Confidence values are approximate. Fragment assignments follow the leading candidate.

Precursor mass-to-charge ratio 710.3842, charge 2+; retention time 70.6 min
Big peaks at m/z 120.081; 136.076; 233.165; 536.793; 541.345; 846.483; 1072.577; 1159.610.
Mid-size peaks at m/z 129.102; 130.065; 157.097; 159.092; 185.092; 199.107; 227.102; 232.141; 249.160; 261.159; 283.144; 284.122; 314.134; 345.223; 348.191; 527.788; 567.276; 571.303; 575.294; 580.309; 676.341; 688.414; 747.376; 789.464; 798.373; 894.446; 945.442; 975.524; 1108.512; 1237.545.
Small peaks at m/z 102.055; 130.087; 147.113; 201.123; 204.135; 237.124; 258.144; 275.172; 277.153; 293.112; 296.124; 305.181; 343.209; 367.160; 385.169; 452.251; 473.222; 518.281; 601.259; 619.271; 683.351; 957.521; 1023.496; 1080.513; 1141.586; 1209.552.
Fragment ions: 102.055 imm E, 120.081 imm F, 157.097 internal SP-CO, 185.092 internal SP, 199.107 internal PE-CO, 201.123 internal IS, 227.102 internal PE, 232.141 y2, 233.165 a2, 261.159 b2, 284.122 internal PEG, 296.124 internal SPE-H2O, 314.134 internal SPE, 345.223 y3, 348.191 b3, 385.169 internal PEGT, 527.788 y10-H2O++, 536.793 y10++, 541.345 y5, 571.303 y11-H2O++, 580.309 y11++, 688.414 y6, 789.464 y7, 846.483 y8, 957.521 y9-H2O, 975.524 y9, 1072.577 y10, 1159.610 y11
Possible peptides:
1. FISPEGTFPVIGR	99%
Molecular formula: C67H102N16O18 | Calculated monoisotopic mass: 1418.7558 Da | Precursor error: -1.4 ppm | Intensity explained: 66% | Bond coverage: 9 of 12 | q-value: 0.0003 | Protein: DUF2264 domain-containing protein (PBR_1257, D8DTK6) | Species: Segatella baroniae | Precursor neutral mass: 1418.754 Da
Looks chimeric with: SVRPQDDFYEFATGGWQK, 3+, precursor 711.00. Ions: 147.113 y1, 275.172 y2, 343.209 b3, 575.294 y5, 676.341 y6, 683.351 b6, 747.376 y7, 798.373 b7, 894.446 y8, 945.442 b8, 1023.496 y9, 1108.512 b9, 1237.545 b10

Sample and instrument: Source species: Segatella baroniae B14. Sample details: strain: B14; material: cells; medium: M2-B. Proteins were subjected to digestion with trypsin. Data were collected with HCD fragmentation on Q Exactive HF.